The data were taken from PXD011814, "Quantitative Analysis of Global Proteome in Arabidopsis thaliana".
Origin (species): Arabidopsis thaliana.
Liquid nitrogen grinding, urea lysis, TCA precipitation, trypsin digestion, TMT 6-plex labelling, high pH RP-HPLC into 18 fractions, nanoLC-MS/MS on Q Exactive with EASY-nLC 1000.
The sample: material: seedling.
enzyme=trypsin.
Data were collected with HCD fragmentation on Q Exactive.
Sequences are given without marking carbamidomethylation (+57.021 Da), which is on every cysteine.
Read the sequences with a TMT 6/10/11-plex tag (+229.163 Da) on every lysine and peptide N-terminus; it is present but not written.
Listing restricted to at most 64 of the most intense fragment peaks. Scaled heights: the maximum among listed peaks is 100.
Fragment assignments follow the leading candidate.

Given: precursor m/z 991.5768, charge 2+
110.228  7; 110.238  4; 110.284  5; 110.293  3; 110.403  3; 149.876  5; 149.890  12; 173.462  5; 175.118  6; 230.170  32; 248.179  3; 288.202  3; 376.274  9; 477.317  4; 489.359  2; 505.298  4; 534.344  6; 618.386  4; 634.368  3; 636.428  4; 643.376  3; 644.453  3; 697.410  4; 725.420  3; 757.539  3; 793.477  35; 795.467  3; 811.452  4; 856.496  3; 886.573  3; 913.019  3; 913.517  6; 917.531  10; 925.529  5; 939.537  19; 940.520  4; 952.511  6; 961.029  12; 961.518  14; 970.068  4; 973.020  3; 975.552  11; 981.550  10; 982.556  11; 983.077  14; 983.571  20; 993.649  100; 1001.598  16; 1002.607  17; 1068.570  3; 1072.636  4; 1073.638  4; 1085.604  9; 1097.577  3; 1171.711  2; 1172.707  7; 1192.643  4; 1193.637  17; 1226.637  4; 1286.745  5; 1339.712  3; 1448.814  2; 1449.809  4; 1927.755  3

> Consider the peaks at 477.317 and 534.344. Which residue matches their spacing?
The peaks are 57.027 apart, matching glycine (G) with residue mass 57.021.

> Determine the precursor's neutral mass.
1981.139 Da, obtained as 2 × (m/z − 1.00728).

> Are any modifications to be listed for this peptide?
No, there is none to report.

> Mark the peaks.
376.27 (y(1) +K), 477.32 (y(2) +T), 534.34 (y(3) +G), 697.41 (y(4) +Y), 811.45 (y(5) +N), 981.55 (y(7) +AV), 644.45 (b(2) +GK), 757.54 (b(3) +L), 886.57 (b(4) +E), 1001.60 (b(5) +D), 1072.64 (b(6) +A), 1171.71 (b(7) +V), 643.38 (b(8)^2 +N), 1448.81 (b(9) +Y), 634.37 (b(8)-H2O^2), 982.56 (parent-H2O^2), 983.08 (parent-NH3^2), 230.17 (tag ion), 983.57 (parent-NH3^2 isotope), 1002.61 (b(5) isotope), 1073.64 (b(6) isotope)

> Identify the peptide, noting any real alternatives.
#1 GKLEDAVNYGTK, probability 99%

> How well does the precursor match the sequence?
The calculated value is m/z 991.5799, and the resulting error is -3.1 ppm.

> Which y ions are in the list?
y1, y2, y3, y4, y5 and y7.

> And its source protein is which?
Protein REDUCED CHLOROPLAST COVERAGE 2 (REC2, F4JKH6), residues 906 to 917; it is shared, with other genes numbering 4.

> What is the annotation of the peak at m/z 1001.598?
Ion: b(5). m/z: 1001.598. Corresponds to the first 5 residues (GKLED), charge 1+.